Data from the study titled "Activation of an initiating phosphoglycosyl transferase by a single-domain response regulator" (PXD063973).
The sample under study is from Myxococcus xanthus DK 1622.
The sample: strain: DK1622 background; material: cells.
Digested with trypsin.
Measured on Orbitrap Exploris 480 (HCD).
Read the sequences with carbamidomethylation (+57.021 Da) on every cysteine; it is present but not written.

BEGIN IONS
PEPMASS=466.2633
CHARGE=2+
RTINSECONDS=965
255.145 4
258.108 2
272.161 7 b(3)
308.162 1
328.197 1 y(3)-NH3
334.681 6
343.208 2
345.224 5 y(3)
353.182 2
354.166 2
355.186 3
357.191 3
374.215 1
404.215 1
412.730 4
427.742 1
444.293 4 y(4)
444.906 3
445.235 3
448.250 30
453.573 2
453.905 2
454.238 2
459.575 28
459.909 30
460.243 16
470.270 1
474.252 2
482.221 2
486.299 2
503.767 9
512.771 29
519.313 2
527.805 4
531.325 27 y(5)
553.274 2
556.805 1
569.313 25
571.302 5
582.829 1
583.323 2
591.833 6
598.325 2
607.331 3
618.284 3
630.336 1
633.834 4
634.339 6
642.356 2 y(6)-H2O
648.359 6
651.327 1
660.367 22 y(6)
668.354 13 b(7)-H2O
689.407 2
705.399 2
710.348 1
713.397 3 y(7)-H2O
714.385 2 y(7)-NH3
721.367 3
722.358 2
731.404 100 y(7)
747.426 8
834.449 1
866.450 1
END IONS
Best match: SIAESVVAR (secure, 99%)
Mods: none; Calculated mass: 930.5134 Da; Intensity explained: 39%; Bonds covered: 5 of 8; Taxon: Myxococcus xanthus; Observed mass: 930.512 Da